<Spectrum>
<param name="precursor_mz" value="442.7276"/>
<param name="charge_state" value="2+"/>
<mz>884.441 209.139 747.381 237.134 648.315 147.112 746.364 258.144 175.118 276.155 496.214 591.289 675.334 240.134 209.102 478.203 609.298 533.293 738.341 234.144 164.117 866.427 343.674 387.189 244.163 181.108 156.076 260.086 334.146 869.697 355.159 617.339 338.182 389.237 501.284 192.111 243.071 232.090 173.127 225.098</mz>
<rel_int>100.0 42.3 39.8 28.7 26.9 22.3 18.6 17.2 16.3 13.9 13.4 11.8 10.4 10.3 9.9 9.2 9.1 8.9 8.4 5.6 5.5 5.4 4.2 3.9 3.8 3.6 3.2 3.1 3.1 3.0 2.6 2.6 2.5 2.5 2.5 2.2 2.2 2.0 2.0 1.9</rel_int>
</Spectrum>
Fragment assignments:
- y1, 147.112
- y2, 276.155
- y3, 389.237
- y5, 533.293
- y6, 648.315
- y7, 747.381
- b2, 237.134
- b5, 496.214
- b6, 609.298
- b7, 738.341
- y2-H2O, 258.144
- b3-H2O, 334.146
- b5-H2O, 478.203
- b6-H2O, 591.289
- a2, 209.139
- precursor, 884.441
- int. DGS, 260.086
- int. GSLE, 387.189
Suggested sequence: HVDGSLEK
Conf.: confident
Mods: none
Chemical formula: C37H61N11O14
Backbone bonds with an ion: 6 of 7
From protein: Serine/threonine-protein phosphatase PGAM5, mitochondrial (PGAM5, Q96HS1)
Residues: 109-116
Measured neutral mass: 883.441 Da

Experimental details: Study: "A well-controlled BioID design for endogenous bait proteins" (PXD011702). Species sampled: Homo sapiens. The study develops a BioID proximity-labelling design for endogenous p53 in which a T2A-BirA* module is knocked into the TP53 locus and a base editor converts T2A cleavage into a p53-BirA* fusion, giving isogenic control and bait populations. Endogenous-design samples are compared with forced overexpression of p53-BirA* and parental controls by label-free quantification after doxorubicin treatment, in biological triplicate. Digest: trypsin. The experiment used Q Exactive as its mass spectrometer. Peaks come from MaxQuant's processed lists, in which most multiply charged fragments are given as 1+.